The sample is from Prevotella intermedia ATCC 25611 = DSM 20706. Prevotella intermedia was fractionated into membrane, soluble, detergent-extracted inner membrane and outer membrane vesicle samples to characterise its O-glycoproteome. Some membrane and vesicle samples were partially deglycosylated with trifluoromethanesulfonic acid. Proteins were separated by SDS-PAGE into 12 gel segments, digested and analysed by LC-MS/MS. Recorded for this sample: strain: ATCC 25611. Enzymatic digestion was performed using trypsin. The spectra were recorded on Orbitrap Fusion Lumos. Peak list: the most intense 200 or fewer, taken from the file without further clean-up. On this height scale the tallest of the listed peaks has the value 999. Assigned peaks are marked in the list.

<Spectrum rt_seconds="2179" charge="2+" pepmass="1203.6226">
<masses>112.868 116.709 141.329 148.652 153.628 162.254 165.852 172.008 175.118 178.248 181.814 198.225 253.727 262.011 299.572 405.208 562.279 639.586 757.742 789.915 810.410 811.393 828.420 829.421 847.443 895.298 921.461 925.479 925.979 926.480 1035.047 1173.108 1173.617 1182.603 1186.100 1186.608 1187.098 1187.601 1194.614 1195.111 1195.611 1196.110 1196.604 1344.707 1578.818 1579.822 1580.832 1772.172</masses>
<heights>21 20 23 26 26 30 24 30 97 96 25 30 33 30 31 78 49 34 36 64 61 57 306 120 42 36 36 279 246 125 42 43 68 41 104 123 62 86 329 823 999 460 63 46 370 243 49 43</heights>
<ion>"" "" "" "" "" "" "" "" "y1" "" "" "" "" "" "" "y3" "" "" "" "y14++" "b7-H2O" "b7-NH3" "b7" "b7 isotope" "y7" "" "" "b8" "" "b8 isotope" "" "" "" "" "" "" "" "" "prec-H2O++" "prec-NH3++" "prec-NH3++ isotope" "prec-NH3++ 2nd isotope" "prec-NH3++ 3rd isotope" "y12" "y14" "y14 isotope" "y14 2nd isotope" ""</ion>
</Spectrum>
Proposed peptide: QLSLDRDPHGNVQVSLIETER - probable, 90%
Precursor error: +0.3 ppm | Share of listed intensity explained: 76% | Backbone bonds with an ion: 6 of 20 | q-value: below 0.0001 | Protein: Pyrophosphate--fructose 6-phosphate 1-phosphotransferase (pfp, A0A2M8TLD3) | Precursor neutral mass: 2405.231 Da | Residues the ladder does not order: Q1-D7, G10-V14, S15-E18, T19-E20